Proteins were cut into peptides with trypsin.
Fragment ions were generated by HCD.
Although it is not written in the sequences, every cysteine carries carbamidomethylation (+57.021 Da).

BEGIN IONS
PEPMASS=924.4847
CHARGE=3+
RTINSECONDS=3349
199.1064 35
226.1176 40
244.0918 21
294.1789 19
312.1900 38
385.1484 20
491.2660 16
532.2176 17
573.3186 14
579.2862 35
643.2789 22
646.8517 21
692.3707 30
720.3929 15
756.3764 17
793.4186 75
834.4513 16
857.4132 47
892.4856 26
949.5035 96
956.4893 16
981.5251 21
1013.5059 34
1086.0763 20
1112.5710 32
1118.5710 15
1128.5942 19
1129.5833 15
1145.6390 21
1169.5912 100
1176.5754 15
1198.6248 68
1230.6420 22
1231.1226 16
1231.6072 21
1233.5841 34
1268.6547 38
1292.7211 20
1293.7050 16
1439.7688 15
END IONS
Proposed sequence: TPLPQPNRGLAFFVGYGVTLSM(ox)AYR - secure
Chemical formula: C128H195N33O34S
Mass error: +2.1 ppm
Bond coverage: 12 of 24
Neutral mass: 2770.432 Da
Specificity: one end was not made by the enzyme
Residues whose order the peaks leave open: T1-P2, P4-A11, S21-R25
Peak assignments:
  199.1064 b2
  226.1176 int. PQ
  294.1789 b3-18
  312.1900 b3
  573.3186 b11^2
  579.2862 y5-64
  643.2789 y5
  646.8517 b12^2
  692.3707 y6-64
  720.3929 b13^2
  756.3764 y6
  793.4186 y7-64
  857.4132 y7
  892.4856 y8-64
  949.5035 b18-17^2
  956.4893 y8
  1013.5059 y9
  1112.5710 y10-64
  1128.5942 b11-17
  1145.6390 b11
  1169.5912 y11-64
  1176.5754 y10
  1198.6248 y22-64^2
  1230.6420 y22^2
  1233.5841 y11
  1268.6547 y12-64
  1292.7211 b12
  1439.7688 b13